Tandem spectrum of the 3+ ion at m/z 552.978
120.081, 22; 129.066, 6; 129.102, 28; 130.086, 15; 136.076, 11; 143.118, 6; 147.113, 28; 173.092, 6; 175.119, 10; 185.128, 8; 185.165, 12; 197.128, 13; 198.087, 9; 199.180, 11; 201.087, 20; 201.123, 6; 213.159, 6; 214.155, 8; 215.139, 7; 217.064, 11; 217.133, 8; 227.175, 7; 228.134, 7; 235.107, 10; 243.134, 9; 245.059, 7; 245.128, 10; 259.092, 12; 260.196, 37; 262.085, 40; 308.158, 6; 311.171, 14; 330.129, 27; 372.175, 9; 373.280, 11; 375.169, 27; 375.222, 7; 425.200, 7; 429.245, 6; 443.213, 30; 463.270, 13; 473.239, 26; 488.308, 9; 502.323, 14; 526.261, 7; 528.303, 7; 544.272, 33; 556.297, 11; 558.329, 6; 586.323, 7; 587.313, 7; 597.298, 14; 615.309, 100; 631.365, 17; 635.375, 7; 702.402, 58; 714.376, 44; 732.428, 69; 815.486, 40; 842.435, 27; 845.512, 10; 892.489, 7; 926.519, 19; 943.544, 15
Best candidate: KGAATN[Deamidated]AVQIAEELIK
ID confidence: 0.99
Formula: C72H125N19O25 | Monoisotopic mass: 1655.9094 Da | Explained intensity: 67% | Bond coverage: 11 of 15 | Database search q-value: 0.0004 | Organism: Acetivibrio thermocellus | Measured neutral mass: 1655.912 Da | Order not shown by the fragments: K1-T5
Annotated peaks: 120.081 b3-H2O++, 129.066 int. GA, 129.102 y1-H2O, 130.086 y1-NH3, 147.113 y1, 173.092 int. AT, 185.128 int. IA, 199.180 int. LI-CO, 201.087 int. AE, 215.139 int. EL-CO, 227.175 int. LI, 228.134 int. VQ, 243.134 int. EL, 259.092 int. EE, 260.196 y2, 308.158 b7++, 311.171 b4-NH3, 330.129 int. AEE, 372.175 int. EEL, 373.280 y3, 429.245 b5, 443.213 int. IAEE, 463.270 y8-H2O++, 502.323 y4, 526.261 b6-H2O, 544.272 b6, 587.313 a7, 597.298 b7-H2O, 615.309 b7, 631.365 y5, 702.402 y6, 714.376 b8, 815.486 y7, 842.435 b9, 926.519 y8-NH3, 943.544 y8

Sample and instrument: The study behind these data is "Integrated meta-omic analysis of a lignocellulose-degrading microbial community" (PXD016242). Sample conditions: organism: SEM1b microbial consortium (Ruminiclostridium thermocellum, Coprothermobacter proteolyticus, Methanothermobacter thermautotrophicus and others); material: cells from culture; medium: spruce cellulose medium; time: 13 h. Proteins were cut into peptides with trypsin. MS2 spectra: HCD, acquired on Q Exactive.